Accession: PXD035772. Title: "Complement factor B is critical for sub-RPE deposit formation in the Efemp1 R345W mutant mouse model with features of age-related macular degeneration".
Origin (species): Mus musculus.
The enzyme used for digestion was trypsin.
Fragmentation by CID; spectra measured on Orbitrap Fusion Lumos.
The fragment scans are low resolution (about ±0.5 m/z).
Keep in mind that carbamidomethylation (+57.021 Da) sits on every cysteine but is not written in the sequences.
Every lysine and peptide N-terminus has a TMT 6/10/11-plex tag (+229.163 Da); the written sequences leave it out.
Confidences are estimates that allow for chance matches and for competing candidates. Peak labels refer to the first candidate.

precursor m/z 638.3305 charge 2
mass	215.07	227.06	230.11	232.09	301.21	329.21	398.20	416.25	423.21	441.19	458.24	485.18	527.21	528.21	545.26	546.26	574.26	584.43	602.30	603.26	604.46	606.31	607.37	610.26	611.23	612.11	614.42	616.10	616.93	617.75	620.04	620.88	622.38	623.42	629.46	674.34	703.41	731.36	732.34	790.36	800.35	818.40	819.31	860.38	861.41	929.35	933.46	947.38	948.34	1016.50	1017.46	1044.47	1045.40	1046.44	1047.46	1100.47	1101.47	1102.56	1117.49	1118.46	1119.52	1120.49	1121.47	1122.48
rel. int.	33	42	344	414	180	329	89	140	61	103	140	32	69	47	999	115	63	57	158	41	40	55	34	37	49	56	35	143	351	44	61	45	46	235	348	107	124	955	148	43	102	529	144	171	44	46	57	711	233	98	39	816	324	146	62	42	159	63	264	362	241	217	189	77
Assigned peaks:
232.09 → y2 +GR
458.24 → y4 +PE
230.11 → y4++
545.26 → y5 +S
674.34 → y6 +E
860.38 → y7 +W
947.38 → y8 +S
329.21 → b1 +V
416.25 → b2 +S
602.30 → b3 +W
731.36 → b4 +E
818.40 → b5 +S
1044.47 → b7 +PE
1101.47 → b8 +G
215.07 → y2-NH3
441.19 → y4-NH3
527.21 → y5-H2O
929.35 → y8-H2O
398.20 → b2-H2O
584.43 → b3-H2O
800.35 → b5-H2O
301.21 → a1
574.26 → a3
790.36 → a5
1016.50 → a7
629.46 → precursor-H2O++
546.26 → y5 M+1
603.26 → b3 M+1
732.34 → b4 M+1
819.31 → b5 M+1
861.41 → y7 M+1
948.34 → y8 M+1
1045.40 → b7 M+1
1102.56 → b8 M+1
Top hit: VSWESPEGR
Chance of being right: 99%
Also possible: none
Modifications: only the fixed ones
Formula: C53[13C]4H87N14[15N]O18
Calculated monoisotopic mass: 1274.6458 Da
Error: +0.5 ppm
Backbone bonds with an ion: 7 of 8
Source protein: Sushi-repeat-containing protein SRPX (Srpx, Q9R0M3)
Protein positions: 201-209
Protein's organism: Mus musculus
Order taken from the database: P6-E7